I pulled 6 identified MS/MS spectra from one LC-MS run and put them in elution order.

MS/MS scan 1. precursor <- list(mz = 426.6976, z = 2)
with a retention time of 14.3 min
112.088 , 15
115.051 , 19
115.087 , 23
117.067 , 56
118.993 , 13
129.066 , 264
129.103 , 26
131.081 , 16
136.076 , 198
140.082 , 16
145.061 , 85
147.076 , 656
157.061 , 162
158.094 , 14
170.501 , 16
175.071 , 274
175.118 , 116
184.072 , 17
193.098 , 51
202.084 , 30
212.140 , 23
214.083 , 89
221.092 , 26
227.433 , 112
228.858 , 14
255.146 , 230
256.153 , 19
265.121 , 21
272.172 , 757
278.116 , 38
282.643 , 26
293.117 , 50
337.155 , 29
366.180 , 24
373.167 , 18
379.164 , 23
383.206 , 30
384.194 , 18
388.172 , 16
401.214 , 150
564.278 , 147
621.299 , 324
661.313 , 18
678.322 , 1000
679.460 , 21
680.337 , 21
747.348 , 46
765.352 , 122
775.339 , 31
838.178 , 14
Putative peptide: SSGGYEPR
Estimated probability: 99%
Bond coverage: 7 of 7
Source protein: RNA-binding protein FUS (FUS, P35637)
Location: 235-242
Peak annotations:
* 175.118 = y1
* 272.172 = y2
* 401.214 = y3
* 564.278 = y4
* 282.643 = y4++
* 621.299 = y5
* 678.322 = y6
* 765.352 = y7
* 175.071 = b2
* 158.094 = y1-NH3
* 255.146 = y2-NH3
* 383.206 = y3-H2O
* 747.348 = y7-H2O
* 157.061 = b2-H2O
* 214.083 = b3-H2O
* 147.076 = a2
* 115.051 = internal GG
* 117.067 = internal SG-CO
* 145.061 = internal SG
* 184.072 = internal SGG-H2O
* 193.098 = internal GY-CO
* 202.084 = internal SGG
* 221.092 = internal GY
* 278.116 = internal GGY
* 112.088 = R-NH3 immonium
* 136.076 = Y immonium

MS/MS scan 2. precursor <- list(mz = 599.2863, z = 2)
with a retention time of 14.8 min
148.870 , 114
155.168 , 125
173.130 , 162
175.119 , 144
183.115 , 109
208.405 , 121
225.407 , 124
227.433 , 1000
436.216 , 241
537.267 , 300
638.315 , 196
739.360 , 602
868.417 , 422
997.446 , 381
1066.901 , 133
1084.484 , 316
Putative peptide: LSEETTTSSSR
Estimated probability: 99%
Bond coverage: 8 of 10
Source protein: Pre-mRNA-splicing factor CWC22 homolog (CWC22, Q9HCG8)
Location: 570-580
Peak annotations:
* 175.119 = y1
* 436.216 = y4
* 537.267 = y5
* 638.315 = y6
* 739.360 = y7
* 868.417 = y8
* 997.446 = y9
* 1084.484 = y10
* 183.115 = b2-H2O
* 173.130 = a2

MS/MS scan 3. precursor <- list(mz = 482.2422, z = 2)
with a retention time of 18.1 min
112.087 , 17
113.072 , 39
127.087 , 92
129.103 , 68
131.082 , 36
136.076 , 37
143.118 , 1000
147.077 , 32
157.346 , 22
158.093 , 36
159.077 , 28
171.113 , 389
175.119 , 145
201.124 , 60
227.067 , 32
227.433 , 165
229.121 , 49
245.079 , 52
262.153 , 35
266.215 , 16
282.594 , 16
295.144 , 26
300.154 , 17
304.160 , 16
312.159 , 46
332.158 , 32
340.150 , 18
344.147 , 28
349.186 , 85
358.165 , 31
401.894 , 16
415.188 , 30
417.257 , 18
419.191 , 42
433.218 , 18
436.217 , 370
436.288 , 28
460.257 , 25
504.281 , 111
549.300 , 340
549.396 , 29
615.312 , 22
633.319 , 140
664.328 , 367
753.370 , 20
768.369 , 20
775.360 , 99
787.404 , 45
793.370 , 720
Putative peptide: AVEDISSSR
Estimated probability: 99%
Bond coverage: 7 of 8
Source protein: Baculoviral IAP repeat-containing protein 2 (BIRC2, Q13490)
Location: 165-173
Peak annotations:
* 175.119 = y1
* 262.153 = y2
* 349.186 = y3
* 436.217 = y4
* 549.300 = y5
* 664.328 = y6
* 793.370 = y7
* 171.113 = b2
* 300.154 = b3
* 415.188 = b4
* 158.093 = y1-NH3
* 332.158 = y3-NH3
* 419.191 = y4-NH3
* 775.360 = y7-H2O
* 143.118 = a2
* 201.124 = internal IS
* 227.067 = internal ED-H2O
* 229.121 = internal VE
* 245.079 = internal ED
* 340.150 = internal EDI-H2O
* 344.147 = internal VED
* 358.165 = internal EDI
* 112.087 = R-NH3 immonium

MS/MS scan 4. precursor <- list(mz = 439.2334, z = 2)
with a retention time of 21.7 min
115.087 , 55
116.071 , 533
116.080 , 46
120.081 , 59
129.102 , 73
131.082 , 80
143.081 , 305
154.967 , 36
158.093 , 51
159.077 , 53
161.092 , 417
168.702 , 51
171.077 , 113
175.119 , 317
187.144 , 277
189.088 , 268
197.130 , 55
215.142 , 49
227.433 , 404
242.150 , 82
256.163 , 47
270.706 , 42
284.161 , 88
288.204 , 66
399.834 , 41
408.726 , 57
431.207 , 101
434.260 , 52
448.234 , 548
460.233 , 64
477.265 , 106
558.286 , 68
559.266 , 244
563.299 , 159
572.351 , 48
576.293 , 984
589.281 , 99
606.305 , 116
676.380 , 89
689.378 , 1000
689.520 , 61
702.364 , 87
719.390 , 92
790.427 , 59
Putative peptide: STLQC[Carbamidomethyl]IR
Estimated probability: 99%
Bond coverage: 6 of 6
Source protein: WD repeat-containing protein 3 (WDR3, Q9UNX4)
Location: 444-450
Peak annotations:
* 175.119 = y1
* 288.204 = y2
* 448.234 = y3
* 576.293 = y4
* 689.378 = y5
* 790.427 = y6
* 189.088 = b2
* 158.093 = y1-NH3
* 431.207 = y3-NH3
* 558.286 = y4-H2O
* 559.266 = y4-NH3
* 171.077 = b2-H2O
* 284.161 = b3-H2O
* 161.092 = a2
* 242.150 = internal LQ

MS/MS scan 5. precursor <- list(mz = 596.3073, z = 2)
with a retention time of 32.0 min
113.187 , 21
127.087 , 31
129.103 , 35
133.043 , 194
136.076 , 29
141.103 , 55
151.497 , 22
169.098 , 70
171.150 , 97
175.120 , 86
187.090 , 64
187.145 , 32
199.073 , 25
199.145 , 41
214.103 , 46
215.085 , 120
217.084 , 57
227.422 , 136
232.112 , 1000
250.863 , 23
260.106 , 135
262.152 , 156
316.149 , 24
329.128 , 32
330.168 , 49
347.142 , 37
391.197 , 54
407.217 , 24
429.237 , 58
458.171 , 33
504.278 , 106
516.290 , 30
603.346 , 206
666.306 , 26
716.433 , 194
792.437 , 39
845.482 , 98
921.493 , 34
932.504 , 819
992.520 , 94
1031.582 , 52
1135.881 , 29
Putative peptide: C[Carbamidomethyl]VSELVIESR
Estimated probability: 99%
Bond coverage: 9 of 9
Source protein: Nuclear pore complex protein Nup93 (NUP93, Q8N1F7)
Location: 569-578
Peak annotations:
* 175.120 = y1
* 262.152 = y2
* 391.197 = y3
* 504.278 = y4
* 603.346 = y5
* 716.433 = y6
* 845.482 = y7
* 932.504 = y8
* 1031.582 = y9
* 516.290 = y9++
* 260.106 = b2
* 347.142 = b3
* 329.128 = b3-H2O
* 458.171 = b4-H2O
* 133.043 = a1
* 232.112 = a2
* 199.073 = internal SE-H2O
* 217.084 = internal SE
* 316.149 = internal VSE
* 330.168 = internal SEL
* 429.237 = internal VSEL

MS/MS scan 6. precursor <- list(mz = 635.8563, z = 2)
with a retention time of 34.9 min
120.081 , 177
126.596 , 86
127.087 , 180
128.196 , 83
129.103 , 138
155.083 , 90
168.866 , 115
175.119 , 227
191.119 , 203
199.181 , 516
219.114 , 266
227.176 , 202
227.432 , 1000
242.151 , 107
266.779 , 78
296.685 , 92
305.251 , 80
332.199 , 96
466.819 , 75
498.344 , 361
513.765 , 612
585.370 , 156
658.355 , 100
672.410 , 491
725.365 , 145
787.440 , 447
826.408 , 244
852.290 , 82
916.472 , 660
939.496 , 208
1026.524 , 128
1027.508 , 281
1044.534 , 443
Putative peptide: LLQEDSSPLLR
Estimated probability: 99%
Bond coverage: 7 of 10
Source protein: Probable ATP-dependent RNA helicase DDX41 (DDX41, Q9UJV9)
Location: 283-293
Peak annotations:
* 175.119 = y1
* 498.344 = y4
* 585.370 = y5
* 672.410 = y6
* 787.440 = y7
* 916.472 = y8
* 1044.534 = y9
* 227.176 = b2
* 1026.524 = y9-H2O
* 1027.508 = y9-NH3
* 513.765 = y9-H2O++
* 199.181 = a2
* 242.151 = internal LQ

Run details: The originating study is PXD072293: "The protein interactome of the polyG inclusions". Sample: Homo sapiens. Enzyme: trypsin. Note that the data were acquired on timsTOF Pro with HCD fragmentation.